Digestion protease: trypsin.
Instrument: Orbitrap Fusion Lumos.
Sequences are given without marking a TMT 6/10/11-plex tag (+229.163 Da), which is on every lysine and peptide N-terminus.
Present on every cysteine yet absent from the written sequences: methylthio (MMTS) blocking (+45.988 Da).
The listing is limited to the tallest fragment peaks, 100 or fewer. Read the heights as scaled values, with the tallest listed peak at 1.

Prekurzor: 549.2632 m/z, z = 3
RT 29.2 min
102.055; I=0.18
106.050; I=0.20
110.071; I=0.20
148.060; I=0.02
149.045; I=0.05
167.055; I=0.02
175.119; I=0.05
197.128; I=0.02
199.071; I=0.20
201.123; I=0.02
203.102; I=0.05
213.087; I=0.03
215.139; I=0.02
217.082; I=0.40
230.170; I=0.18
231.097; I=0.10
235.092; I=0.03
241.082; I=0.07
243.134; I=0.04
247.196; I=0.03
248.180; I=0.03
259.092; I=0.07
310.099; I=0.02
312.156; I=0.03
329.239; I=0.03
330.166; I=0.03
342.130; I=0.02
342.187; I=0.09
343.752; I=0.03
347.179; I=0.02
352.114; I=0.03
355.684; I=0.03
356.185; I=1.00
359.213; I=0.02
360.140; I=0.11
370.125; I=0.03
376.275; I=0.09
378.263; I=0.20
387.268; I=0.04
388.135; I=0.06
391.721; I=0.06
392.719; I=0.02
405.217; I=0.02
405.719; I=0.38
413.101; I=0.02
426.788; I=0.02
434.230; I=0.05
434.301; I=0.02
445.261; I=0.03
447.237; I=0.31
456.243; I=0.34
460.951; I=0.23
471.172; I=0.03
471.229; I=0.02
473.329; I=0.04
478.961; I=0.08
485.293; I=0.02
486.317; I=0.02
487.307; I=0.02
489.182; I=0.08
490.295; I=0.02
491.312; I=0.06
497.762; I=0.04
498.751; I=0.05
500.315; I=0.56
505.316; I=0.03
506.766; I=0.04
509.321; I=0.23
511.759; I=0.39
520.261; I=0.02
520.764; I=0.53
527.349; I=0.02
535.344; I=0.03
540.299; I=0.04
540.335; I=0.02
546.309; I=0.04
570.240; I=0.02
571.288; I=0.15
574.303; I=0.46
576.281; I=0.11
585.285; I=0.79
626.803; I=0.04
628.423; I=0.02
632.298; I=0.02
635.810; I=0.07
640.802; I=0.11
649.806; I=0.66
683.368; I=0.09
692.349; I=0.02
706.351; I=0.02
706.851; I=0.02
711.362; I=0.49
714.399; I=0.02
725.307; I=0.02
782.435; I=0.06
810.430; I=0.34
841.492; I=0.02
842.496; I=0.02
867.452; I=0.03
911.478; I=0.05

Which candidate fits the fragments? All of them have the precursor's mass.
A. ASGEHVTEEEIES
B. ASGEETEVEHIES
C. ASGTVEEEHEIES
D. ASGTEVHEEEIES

ASGEHVTEEEIES, labeled A. In terms of matched b and y ions, the counts are 14 for A, 6 for B, 7 for C and 10 for D.

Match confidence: 0.99
Annotation:
102.055	imm. E
106.050	y1
110.071	imm. H
201.123	internal VT
203.102	internal TE-CO
213.087	internal TE-H2O
215.139	internal EI-CO
217.082	y2-H2O
230.170	cleaved tag
231.097	internal TE
235.092	y2
241.082	internal EE-H2O
243.134	internal EI
259.092	internal EE
330.166	y3-H2O
342.130	internal TEE-H2O
347.179	b5-H2O++
356.185	b5++
360.140	internal TEE
370.125	internal EEE-H2O
388.135	internal EEE
405.719	b6++
445.261	b3
447.237	b7-H2O++
456.243	b7++
489.182	internal TEEE
511.759	b8-H2O++
520.764	b8++
546.309	a4
574.303	b4
576.281	b9-H2O++
585.285	b9++
640.802	b10-H2O++
649.806	b10++
683.368	a5
706.351	b11++
706.851	b11++ 13C
711.362	b5
782.435	a6
810.430	b6
911.478	b7